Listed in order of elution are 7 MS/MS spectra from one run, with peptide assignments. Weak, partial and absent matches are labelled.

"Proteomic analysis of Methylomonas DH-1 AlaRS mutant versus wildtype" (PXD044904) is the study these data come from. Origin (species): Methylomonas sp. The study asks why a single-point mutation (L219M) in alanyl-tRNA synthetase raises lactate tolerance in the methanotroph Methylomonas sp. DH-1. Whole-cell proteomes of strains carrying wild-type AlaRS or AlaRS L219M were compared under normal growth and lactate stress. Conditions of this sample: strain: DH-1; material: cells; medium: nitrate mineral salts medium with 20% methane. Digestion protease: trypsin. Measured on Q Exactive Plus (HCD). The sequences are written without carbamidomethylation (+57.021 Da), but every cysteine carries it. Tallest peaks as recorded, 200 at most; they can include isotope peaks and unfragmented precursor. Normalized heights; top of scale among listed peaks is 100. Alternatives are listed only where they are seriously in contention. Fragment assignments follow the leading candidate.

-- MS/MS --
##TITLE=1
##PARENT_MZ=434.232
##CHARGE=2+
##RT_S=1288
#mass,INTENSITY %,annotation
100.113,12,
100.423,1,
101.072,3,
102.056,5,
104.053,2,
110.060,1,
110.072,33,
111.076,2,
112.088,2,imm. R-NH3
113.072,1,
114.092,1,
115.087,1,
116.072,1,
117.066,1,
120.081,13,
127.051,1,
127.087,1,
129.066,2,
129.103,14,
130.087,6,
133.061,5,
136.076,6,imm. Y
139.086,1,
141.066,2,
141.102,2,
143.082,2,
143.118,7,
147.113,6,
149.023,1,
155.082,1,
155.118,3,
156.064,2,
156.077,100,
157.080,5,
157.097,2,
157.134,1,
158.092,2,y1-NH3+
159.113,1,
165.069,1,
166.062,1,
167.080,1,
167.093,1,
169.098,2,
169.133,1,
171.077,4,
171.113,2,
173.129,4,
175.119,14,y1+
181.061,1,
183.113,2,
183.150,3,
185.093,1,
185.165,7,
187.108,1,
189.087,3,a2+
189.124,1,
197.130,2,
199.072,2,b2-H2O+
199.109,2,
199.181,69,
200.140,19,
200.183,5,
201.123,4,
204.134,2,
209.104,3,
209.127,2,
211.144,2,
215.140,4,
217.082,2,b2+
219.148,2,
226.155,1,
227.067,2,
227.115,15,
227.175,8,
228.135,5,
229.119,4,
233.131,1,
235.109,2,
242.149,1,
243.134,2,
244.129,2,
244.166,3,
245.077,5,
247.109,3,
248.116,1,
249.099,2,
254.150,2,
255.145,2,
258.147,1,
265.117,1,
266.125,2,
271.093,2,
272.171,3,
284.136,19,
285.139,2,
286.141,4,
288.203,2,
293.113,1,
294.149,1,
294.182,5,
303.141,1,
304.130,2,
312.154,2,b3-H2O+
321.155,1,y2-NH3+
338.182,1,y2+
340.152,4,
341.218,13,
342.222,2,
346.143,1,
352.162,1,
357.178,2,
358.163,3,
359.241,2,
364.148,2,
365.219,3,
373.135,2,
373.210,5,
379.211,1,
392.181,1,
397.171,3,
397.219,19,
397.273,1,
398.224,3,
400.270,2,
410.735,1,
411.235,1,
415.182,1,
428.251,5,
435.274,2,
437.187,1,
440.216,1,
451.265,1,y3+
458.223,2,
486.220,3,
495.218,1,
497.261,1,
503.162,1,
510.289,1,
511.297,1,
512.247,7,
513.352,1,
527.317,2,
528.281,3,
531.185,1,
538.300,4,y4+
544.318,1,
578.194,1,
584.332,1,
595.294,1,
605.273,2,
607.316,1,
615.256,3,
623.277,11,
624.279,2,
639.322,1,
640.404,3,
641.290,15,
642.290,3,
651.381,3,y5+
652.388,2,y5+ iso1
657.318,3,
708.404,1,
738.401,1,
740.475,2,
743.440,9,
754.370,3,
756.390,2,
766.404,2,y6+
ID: TDLSLYR (0.65)

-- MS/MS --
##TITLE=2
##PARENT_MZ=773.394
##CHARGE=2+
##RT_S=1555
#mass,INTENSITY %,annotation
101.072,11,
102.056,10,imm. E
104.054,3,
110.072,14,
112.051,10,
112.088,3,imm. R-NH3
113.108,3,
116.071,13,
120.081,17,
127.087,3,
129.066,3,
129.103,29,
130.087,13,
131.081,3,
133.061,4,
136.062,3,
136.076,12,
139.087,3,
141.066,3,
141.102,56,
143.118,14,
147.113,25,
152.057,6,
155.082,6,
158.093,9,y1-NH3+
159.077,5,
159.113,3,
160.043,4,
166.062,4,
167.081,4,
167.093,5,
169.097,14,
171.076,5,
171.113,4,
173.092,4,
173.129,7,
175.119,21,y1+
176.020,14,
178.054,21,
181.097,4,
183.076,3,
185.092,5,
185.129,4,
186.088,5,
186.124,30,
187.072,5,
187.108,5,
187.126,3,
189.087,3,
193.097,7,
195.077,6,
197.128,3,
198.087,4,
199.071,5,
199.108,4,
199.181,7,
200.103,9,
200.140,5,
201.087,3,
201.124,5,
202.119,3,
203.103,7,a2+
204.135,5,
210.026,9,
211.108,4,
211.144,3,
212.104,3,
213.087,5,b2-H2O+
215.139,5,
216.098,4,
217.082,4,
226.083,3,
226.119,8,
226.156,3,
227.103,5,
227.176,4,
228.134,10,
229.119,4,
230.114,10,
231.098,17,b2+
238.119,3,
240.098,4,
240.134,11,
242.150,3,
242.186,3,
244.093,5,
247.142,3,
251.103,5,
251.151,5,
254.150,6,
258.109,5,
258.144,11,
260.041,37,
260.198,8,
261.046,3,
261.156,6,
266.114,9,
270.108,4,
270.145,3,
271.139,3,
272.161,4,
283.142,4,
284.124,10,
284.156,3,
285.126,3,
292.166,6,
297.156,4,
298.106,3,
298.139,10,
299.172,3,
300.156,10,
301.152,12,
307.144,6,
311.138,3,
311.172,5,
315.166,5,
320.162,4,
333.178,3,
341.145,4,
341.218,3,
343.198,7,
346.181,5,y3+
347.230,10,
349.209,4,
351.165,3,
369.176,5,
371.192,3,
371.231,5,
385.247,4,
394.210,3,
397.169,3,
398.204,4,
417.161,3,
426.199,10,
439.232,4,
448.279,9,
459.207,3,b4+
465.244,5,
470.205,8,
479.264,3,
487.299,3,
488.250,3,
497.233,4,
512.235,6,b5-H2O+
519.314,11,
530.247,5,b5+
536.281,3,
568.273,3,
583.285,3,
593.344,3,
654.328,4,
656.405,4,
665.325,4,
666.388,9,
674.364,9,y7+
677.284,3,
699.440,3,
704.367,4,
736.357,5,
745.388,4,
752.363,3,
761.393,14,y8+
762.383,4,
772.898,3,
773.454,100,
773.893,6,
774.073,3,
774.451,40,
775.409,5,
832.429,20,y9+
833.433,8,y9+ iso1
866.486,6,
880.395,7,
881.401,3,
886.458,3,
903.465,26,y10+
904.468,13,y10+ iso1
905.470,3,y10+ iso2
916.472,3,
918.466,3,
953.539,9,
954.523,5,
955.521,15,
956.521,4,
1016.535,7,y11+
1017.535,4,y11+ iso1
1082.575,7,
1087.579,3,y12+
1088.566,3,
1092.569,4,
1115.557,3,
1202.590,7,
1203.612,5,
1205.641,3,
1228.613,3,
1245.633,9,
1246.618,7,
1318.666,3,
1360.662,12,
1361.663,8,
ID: TEIDALAASGATVGNR (0.98)
Modifications: none

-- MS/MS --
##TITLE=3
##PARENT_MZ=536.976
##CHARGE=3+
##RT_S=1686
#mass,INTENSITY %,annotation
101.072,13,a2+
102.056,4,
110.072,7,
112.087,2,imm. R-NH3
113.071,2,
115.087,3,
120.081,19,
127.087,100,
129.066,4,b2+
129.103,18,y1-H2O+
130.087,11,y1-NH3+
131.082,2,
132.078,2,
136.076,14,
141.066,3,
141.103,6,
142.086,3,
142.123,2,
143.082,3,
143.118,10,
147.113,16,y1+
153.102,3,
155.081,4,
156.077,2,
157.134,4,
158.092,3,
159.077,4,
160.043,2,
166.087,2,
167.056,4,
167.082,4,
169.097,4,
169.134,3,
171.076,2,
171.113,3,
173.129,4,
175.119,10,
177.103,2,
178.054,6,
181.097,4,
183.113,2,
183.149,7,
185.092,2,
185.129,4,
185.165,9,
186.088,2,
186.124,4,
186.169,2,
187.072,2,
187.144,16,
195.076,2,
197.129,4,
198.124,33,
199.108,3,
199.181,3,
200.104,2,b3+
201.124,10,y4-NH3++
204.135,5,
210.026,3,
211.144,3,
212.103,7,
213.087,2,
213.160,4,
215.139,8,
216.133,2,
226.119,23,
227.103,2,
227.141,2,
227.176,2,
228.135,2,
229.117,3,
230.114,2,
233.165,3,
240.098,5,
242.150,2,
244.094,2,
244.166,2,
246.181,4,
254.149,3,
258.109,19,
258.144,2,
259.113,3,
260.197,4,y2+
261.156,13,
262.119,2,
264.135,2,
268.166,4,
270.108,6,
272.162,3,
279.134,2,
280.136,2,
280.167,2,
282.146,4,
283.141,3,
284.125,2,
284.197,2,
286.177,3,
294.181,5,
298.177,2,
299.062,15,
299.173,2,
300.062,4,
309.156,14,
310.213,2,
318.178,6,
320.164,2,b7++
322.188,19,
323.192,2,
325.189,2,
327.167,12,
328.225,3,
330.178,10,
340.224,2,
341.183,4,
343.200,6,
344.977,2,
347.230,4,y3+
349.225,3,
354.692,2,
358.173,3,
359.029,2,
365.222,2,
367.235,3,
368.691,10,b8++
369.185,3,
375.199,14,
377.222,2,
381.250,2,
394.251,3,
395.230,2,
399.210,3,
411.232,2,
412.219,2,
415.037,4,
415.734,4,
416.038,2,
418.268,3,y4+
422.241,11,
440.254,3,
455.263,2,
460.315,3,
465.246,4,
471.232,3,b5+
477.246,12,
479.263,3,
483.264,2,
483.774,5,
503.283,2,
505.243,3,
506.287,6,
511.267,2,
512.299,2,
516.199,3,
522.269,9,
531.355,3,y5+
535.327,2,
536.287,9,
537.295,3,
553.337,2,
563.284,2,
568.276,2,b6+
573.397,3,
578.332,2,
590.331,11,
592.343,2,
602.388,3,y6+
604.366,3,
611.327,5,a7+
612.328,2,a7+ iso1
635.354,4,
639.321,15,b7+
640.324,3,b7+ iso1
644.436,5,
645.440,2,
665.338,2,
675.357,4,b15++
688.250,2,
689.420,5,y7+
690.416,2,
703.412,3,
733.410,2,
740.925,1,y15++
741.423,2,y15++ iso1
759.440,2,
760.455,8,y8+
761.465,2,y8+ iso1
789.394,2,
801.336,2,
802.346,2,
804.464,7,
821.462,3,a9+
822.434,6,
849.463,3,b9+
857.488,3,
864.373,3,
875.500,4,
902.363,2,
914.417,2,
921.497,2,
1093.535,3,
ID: GAADRPAPIASALASIK (0.90)
Modifications: none

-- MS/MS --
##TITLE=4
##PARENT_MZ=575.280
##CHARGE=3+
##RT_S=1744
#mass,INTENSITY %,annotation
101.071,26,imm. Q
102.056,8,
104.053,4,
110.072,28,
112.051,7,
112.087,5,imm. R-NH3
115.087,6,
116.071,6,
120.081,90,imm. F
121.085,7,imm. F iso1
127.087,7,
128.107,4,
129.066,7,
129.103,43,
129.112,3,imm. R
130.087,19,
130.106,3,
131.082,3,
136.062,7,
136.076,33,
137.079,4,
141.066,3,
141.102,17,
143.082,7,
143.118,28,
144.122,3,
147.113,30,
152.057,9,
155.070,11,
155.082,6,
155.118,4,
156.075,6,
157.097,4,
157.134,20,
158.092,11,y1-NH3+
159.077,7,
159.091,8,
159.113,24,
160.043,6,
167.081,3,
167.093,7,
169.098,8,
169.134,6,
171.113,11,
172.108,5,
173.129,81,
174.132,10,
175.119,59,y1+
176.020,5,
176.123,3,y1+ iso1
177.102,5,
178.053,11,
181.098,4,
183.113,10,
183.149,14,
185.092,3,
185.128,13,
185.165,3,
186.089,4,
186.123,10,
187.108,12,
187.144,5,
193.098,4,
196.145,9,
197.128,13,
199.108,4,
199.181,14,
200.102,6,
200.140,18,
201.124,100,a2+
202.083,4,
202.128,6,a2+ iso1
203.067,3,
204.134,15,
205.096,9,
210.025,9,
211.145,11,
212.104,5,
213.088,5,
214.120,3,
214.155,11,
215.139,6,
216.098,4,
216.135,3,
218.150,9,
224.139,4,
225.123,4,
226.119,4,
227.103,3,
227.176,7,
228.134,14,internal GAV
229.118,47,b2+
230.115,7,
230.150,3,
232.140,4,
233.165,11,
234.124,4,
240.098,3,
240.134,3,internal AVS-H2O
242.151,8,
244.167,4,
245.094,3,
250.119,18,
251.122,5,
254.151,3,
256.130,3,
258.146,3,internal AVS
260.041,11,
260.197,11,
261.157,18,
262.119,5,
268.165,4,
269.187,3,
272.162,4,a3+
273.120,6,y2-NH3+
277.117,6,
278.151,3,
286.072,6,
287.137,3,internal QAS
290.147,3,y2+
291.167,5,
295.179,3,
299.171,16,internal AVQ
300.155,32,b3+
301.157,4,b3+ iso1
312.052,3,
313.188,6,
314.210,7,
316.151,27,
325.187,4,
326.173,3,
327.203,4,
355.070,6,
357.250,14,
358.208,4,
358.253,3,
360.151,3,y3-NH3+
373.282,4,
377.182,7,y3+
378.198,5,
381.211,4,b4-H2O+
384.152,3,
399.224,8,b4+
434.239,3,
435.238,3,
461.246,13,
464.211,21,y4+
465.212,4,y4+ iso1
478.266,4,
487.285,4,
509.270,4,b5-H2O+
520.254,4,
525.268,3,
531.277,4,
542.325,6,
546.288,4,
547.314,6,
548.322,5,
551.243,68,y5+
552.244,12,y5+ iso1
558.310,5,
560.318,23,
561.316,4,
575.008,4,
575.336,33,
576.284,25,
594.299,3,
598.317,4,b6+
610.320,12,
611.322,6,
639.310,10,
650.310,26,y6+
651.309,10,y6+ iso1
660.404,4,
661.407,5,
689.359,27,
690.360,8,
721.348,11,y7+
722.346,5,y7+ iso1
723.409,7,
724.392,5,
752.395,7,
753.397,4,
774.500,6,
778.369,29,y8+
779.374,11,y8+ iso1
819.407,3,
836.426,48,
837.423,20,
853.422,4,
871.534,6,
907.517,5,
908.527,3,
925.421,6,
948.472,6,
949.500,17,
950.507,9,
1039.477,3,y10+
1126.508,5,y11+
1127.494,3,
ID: DLAVQASNFGAVSSSDR (0.99)
Modifications: none

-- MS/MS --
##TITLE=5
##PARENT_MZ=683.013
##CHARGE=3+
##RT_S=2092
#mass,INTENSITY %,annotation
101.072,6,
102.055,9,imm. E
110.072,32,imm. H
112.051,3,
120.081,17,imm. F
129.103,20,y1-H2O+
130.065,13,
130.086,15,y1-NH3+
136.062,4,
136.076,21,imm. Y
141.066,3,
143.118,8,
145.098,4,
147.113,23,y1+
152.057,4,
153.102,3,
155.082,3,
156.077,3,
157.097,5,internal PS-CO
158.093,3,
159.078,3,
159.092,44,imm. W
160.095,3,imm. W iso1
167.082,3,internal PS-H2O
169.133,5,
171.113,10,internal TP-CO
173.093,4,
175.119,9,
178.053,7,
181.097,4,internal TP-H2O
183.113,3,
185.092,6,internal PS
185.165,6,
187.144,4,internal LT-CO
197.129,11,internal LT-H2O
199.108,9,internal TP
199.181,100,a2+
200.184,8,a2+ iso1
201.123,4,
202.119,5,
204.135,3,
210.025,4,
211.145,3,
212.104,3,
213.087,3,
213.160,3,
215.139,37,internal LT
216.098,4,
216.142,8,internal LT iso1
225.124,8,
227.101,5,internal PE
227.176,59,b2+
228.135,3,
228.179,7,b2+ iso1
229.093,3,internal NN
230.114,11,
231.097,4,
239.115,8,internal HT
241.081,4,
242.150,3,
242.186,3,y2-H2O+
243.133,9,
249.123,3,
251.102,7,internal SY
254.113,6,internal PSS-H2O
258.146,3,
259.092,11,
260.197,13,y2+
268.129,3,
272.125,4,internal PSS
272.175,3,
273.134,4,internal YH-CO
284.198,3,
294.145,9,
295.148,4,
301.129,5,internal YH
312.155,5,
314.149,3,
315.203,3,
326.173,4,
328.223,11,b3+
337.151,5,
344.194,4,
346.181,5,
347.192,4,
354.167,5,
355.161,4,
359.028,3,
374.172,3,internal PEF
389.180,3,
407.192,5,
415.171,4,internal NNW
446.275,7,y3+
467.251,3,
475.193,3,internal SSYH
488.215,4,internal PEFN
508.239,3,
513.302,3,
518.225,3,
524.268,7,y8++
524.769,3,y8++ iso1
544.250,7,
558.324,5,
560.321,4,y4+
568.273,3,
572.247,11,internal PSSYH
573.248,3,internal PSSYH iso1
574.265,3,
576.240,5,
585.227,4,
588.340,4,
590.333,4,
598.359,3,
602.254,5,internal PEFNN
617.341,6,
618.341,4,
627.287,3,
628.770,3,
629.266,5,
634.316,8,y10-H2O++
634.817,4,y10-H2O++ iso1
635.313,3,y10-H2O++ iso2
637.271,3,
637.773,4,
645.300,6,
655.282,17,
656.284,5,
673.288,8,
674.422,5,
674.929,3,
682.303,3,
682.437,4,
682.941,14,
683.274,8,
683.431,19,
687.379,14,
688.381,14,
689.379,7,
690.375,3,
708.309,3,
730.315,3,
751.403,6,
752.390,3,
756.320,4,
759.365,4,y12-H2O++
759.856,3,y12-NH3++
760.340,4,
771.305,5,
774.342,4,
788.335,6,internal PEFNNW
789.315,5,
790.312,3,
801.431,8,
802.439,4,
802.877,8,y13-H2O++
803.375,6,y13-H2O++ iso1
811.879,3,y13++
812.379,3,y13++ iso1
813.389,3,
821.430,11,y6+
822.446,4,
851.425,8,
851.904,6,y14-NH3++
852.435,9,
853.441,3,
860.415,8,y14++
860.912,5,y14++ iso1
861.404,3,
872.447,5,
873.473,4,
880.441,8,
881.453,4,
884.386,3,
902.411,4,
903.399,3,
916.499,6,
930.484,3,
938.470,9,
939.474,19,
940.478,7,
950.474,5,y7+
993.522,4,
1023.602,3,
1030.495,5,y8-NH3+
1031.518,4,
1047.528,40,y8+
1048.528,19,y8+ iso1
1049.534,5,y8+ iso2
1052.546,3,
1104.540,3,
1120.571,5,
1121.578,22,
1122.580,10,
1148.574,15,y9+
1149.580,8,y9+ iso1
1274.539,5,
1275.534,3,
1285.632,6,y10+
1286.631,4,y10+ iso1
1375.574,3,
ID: LLTPSSYHTPEFNNWLK (0.99)
Modifications: none

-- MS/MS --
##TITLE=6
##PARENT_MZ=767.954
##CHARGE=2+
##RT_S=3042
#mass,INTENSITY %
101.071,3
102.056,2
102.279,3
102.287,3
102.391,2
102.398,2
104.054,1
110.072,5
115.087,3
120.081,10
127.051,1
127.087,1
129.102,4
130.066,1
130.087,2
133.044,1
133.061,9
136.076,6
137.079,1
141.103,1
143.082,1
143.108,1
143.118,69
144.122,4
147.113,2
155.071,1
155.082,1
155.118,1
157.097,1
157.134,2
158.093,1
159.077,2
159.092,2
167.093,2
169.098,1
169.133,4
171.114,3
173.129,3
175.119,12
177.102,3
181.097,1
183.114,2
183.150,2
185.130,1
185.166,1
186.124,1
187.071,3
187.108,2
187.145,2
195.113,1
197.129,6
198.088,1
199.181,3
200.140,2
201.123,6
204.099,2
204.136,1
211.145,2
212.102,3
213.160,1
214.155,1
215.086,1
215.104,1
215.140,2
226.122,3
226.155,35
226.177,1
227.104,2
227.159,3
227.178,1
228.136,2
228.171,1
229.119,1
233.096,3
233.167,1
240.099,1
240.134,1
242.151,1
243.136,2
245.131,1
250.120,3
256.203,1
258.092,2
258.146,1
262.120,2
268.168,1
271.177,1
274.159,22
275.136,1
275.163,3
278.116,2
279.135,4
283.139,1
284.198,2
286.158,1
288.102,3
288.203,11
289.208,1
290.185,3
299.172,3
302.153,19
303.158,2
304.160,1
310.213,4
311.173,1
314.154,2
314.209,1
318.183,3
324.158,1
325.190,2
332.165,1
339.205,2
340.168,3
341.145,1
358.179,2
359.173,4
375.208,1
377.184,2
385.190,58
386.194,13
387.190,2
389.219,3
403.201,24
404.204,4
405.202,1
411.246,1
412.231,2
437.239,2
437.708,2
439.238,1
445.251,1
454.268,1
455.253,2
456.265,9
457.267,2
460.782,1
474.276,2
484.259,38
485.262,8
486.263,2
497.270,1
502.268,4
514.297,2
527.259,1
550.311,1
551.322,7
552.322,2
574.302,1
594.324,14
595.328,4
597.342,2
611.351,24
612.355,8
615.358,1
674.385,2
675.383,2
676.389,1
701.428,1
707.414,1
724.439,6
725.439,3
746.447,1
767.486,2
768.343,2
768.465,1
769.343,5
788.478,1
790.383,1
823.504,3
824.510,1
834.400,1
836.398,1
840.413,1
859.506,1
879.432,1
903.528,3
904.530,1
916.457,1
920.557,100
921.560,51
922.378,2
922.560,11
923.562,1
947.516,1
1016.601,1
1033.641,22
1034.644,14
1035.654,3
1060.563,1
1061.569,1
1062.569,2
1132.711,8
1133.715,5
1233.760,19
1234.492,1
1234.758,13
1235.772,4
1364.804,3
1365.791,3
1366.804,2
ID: unassigned

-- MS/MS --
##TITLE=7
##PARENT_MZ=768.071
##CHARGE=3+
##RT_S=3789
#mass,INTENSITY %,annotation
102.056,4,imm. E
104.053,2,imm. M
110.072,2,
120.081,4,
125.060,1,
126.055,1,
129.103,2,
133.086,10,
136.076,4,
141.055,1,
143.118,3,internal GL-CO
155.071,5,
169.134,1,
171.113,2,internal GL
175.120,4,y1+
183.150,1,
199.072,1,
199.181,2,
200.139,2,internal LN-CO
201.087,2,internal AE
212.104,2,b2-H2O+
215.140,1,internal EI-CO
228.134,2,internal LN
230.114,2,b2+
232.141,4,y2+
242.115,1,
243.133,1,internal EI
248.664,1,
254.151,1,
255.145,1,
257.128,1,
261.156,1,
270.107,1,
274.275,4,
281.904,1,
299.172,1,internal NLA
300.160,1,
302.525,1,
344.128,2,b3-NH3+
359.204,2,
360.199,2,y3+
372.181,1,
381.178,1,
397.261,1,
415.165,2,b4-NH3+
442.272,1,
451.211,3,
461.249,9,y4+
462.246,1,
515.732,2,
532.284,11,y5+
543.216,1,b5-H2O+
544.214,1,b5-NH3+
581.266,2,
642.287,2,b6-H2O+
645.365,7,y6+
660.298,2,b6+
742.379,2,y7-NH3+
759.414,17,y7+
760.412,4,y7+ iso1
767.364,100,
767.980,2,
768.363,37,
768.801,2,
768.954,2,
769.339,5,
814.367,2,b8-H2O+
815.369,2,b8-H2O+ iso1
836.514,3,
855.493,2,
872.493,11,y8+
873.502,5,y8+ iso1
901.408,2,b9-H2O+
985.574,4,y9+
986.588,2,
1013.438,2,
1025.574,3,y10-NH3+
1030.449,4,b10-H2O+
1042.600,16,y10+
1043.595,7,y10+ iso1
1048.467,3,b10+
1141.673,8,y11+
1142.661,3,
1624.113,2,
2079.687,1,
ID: QTMAEVTASEIVGLLNLATQGR (0.99)
Modifications: none